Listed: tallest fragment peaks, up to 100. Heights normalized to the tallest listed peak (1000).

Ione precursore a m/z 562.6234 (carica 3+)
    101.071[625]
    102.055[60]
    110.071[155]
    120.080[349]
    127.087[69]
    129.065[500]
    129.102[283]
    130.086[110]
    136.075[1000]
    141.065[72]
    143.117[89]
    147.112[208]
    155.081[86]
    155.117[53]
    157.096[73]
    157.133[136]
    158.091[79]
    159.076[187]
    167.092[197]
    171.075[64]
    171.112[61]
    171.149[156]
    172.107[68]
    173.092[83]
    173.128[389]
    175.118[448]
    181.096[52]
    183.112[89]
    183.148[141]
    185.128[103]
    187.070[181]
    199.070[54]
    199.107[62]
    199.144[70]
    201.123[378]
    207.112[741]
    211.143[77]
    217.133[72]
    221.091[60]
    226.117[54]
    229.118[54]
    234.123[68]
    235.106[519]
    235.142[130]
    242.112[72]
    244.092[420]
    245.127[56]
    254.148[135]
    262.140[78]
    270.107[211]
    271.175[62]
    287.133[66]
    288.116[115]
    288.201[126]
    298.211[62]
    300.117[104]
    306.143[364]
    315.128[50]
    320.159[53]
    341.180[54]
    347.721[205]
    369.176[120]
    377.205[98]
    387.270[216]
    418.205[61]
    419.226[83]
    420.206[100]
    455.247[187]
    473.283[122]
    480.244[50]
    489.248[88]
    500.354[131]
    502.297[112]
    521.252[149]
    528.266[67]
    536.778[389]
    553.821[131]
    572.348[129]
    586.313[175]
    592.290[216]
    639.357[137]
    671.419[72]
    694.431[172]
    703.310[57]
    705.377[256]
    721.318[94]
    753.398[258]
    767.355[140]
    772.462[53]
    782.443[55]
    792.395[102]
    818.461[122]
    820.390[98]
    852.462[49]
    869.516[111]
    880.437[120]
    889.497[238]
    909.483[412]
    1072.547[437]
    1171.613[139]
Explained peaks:
- y1, 175.118
- y2, 288.201
- y3, 387.270
- y4, 502.297
- y5, 639.357
- y6, 753.398
- y6^2+, 377.205
- y7, 852.462
- y8, 909.483
- y8^2+, 455.247
- y9, 1072.547
- y9^2+, 536.778
- y10, 1171.613
- y10^2+, 586.313
- b2, 129.065
- b3, 244.092
- b4, 315.128
- y1-17, 158.091
- y2-17, 271.175
- y9-17^2+, 528.266
- a2, 101.071
- a4, 287.133
- internal-DAT-18, 270.107
- internal-DAT, 288.116
- internal-VYG, 320.159
- internal-VVYG, 419.226
- imm H, 110.071
- imm Y, 136.075
Top hit: GADATVVYGVNHDVLR
Chance of being right: 0.99
Modified residues: none
Formula: C73H116N22O24
Intensity explained: 40%
Cleavages seen: 13 of 15
Neutral mass: 1684.848 Da

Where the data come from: Proteins were subjected to digestion with trypsin. Peptides were fragmented with HCD and the spectra were recorded on Q Exactive HF.